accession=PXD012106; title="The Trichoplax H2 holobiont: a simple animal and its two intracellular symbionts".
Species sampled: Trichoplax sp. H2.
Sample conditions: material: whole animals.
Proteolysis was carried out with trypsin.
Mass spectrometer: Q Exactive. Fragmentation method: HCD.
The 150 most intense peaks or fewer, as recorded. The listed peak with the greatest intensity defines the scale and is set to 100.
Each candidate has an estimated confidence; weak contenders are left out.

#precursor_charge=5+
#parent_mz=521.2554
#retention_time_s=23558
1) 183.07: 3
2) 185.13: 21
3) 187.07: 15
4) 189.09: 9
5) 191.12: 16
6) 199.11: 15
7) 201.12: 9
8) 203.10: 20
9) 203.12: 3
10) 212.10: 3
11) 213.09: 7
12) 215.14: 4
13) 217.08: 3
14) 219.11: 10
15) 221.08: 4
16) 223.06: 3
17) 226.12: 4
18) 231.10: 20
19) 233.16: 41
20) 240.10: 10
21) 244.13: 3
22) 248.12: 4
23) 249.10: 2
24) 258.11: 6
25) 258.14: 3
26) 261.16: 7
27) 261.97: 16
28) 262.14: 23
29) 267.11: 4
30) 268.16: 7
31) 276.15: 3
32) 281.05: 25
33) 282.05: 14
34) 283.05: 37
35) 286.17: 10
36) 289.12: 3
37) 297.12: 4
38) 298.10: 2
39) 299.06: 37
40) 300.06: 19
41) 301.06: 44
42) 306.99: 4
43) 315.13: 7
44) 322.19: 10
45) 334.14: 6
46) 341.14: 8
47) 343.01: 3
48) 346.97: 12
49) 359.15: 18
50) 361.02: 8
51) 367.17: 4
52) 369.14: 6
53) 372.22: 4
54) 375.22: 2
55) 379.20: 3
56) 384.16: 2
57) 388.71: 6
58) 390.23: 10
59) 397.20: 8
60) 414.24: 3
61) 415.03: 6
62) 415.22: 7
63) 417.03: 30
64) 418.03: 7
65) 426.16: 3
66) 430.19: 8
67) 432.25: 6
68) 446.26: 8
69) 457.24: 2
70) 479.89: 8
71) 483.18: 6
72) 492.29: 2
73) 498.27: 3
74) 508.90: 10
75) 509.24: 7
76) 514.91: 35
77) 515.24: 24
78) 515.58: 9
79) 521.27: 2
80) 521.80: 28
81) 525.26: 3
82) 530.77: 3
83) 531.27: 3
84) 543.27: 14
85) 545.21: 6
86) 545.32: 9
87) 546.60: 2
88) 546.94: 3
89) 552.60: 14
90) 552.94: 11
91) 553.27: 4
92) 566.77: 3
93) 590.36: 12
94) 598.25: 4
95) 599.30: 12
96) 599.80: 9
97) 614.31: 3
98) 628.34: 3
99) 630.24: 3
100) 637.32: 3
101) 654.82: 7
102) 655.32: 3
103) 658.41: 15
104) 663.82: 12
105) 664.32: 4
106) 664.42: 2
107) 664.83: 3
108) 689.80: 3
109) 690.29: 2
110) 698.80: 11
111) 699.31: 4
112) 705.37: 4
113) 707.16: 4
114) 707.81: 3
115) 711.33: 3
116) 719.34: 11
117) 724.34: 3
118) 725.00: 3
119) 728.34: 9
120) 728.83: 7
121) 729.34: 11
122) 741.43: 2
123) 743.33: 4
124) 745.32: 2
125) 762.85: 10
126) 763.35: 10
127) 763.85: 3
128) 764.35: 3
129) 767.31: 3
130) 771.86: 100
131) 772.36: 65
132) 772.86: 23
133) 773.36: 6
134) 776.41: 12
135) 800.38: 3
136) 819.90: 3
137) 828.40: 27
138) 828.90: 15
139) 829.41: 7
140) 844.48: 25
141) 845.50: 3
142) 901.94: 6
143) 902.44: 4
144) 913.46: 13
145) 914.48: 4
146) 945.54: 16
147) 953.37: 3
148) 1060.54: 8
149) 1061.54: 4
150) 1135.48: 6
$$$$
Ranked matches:
- AITEQADAFISEEHFHADSIKDK 99%
Error: +2.3 ppm
Matched intensity: 47%
Cleavages seen: 19 of 22
Source protein: SH3 domain-containing protein (TRIADDRAFT_59818, B3S6I6)
Protein positions: 746-768
Peak assignments: 262.14 (y2); 390.23 (y3); 590.36 (y5); 705.37 (y6); 776.41 (y7); 388.71 (y7²⁺); 913.46 (y8); 457.24 (y8²⁺); 530.77 (y9²⁺); 599.30 (y10²⁺); 663.82 (y11²⁺); 728.34 (y12²⁺); 514.91 (y13³⁺); 828.40 (y14²⁺); 552.60 (y14³⁺); 901.94 (y15²⁺); 185.13 (b2); 286.17 (b3); 415.22 (b4); 543.27 (b5); 614.31 (b6); 729.34 (b7); 800.38 (b8); 1060.54 (b10); 771.86 (b14²⁺); 244.13 (y2-H2O); 372.22 (y3-H2O); 654.82 (y11-H2O²⁺); 719.34 (y12-H2O²⁺); 819.90 (y14-NH3²⁺); 268.16 (b3-H2O); 397.20 (b4-H2O); 525.26 (b5-H2O); 711.33 (b7-H2O); 762.85 (b14-H2O²⁺); 763.35 (b14-NH3²⁺); 258.11 (int. ADA); 315.13 (int. QAD); 334.14 (int. DAF); 341.14 (int. TEQ-H2O); 359.15 (int. TEQ); 430.19 (int. TEQA); 483.18 (int. SEEH); 515.24 (y13³⁺+i); 515.58 (y13³⁺+2i); 531.27 (y9²⁺+i); 552.94 (y14³⁺+i); 553.27 (y14³⁺+2i); 599.80 (y10²⁺+i); 655.32 (y11-H2O²⁺+i); 664.32 (y11²⁺+i); 763.85 (b14-NH3²⁺+i); 764.35 (b14-NH3²⁺+2i); 772.36 (b14²⁺+i); 772.86 (b14²⁺+2i); 773.36 (b14²⁺+3i); 828.90 (y14²⁺+i); 902.44 (y15²⁺+i); 1061.54 (b10+i)